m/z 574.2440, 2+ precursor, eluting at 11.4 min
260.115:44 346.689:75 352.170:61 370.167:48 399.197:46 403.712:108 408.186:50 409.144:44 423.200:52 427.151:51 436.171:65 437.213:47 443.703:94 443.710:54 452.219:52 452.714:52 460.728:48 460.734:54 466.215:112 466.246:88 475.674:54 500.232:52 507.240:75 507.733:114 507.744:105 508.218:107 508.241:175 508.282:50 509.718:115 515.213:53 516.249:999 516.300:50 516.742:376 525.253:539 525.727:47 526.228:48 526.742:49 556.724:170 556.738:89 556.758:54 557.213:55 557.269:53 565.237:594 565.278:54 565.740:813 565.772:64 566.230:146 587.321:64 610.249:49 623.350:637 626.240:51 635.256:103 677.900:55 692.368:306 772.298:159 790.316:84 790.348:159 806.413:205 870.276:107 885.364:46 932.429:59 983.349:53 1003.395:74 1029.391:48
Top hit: ENNS(ph)PEHLK [0.99]
Modifications: phosphorylation on S4; Elemental formula: C44H71N14O20P; Monoisotopic mass: 1146.4707 Da; Precursor mass error: +2.4 ppm; Explained intensity: 47%; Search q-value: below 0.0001; Protein match: Breast cancer type 1 susceptibility protein (BRCA1, P38398); Position in protein: 111-119; Taxon: Homo sapiens
Peak annotations:
y6-H3PO4²⁺ 346.689
y7-H3PO4²⁺ 403.712
b4-H3PO4 427.151
y7-H2O²⁺ 443.703
y8-H3PO4²⁺ 460.734
y4-H2O 508.282
y8²⁺ 509.718
p-H3PO4²⁺ 525.253
p-H2O²⁺ 565.237
p-NH3²⁺ 565.740
y5 623.350
y6-H3PO4 692.368
b7-H3PO4 790.316
y6 790.348
y7-H3PO4 806.413
b7-H2O 870.276
b8-H2O 983.349

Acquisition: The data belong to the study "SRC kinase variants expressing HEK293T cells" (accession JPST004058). Source species: Homo sapiens. Recorded for this sample: strain: HEK293T; material: cell lysate; extract: TiO2 phosphopeptide enrichment; genotype: GFP only (control). Peptides were generated by digestion with trypsin.